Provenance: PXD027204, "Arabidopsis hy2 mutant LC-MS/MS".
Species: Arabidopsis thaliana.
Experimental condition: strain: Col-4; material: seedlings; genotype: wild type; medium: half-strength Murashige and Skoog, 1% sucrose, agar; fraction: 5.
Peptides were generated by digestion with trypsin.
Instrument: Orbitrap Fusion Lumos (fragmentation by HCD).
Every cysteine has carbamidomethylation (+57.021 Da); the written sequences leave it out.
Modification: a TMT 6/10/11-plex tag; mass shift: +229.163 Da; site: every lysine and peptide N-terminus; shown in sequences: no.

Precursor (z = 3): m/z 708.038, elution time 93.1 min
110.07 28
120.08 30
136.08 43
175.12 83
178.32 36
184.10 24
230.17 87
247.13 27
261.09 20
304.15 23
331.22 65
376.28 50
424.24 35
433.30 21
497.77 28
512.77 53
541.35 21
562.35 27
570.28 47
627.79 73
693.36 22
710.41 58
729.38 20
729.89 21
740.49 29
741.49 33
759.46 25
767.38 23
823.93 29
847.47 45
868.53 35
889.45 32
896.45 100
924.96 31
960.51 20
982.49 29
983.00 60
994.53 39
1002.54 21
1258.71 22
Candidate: TPIVIDDDNELGLMAVR with a sodium ion in place of a proton (+21.982 Da) (unlocalised), 40% / other, 60%
Neutral mass: 2121.092 Da
Assignments:
  175.12 y(1)+
  230.17 cleaved tag
  331.22 b(1)+
  541.35 b(3)+
  627.79 y(11)++
  759.46 y(7)+
  868.53 b(6)+
  896.45 y(16)++
  1002.54 y(9)+